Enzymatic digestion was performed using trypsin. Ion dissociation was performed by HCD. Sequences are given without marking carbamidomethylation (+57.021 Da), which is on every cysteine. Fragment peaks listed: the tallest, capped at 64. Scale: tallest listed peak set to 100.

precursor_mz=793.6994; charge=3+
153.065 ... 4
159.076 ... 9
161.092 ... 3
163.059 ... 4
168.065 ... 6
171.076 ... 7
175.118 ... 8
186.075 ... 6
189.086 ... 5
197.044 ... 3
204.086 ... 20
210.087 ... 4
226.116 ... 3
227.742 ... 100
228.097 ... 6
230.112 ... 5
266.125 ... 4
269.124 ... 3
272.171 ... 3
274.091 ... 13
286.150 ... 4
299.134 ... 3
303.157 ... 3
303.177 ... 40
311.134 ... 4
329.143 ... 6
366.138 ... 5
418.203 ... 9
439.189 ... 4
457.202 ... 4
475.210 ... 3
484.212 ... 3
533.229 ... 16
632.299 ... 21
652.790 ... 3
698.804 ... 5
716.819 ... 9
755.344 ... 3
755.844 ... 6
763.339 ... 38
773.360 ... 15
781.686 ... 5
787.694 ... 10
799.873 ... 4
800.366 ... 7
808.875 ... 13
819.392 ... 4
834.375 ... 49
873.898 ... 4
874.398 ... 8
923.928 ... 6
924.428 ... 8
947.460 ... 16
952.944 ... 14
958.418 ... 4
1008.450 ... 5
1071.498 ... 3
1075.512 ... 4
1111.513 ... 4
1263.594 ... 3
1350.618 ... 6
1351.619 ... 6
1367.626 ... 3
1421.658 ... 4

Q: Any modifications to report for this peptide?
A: No.

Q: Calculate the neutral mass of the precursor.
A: Result 2378.076 Da; calc: (m/z − 1.00728) × 3.

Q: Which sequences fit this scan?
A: GTSTQGTSTHASSTQLAMVDDQR
Probability correct: 0.99

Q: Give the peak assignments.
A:
* 175.12 = y1 +R
* 303.18 = y2 +Q
* 418.20 = y3 +D
* 533.23 = y4 +D
* 632.30 = y5 +V
* 763.34 = y6 +M
* 834.38 = y7 +A
* 947.46 = y8 +L
* 1075.51 = y9 +Q
* 1263.59 = y11 +ST
* 1350.62 = y12 +S
* 1421.66 = y13 +A
* 873.90 = y16^2 +STH
* 924.43 = y17^2 +T
* 952.94 = y18^2 +G
* 159.08 = b2 +GT
* 475.21 = b5 +STQ
* 958.42 = b10
* 652.79 = b14^2
* 716.82 = b15^2 +Q
* 773.36 = b16^2 +L
* 808.88 = b17^2 +A
* 874.40 = b18^2 +M
* 923.93 = b19^2 +V
* 286.15 = y2-NH3
* 1008.45 = y19-NH3^2
* 228.10 = b3-H2O
* 329.14 = b4-H2O
* 457.20 = b5-H2O
* 799.87 = b17-H2O^2
* 800.37 = b17-NH3^2
* 787.69 = parent-H2O^3
* 161.09 = internal-TS-CO
* 171.08 = internal-TS-H2O
* 189.09 = internal-TS
* 230.11 = internal-TQ
* 1351.62 = y12 iso1

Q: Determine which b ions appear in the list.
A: b2, b5, b10, b14, b15, b16, b17, b18 and b19.

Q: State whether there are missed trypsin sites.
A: None were missed.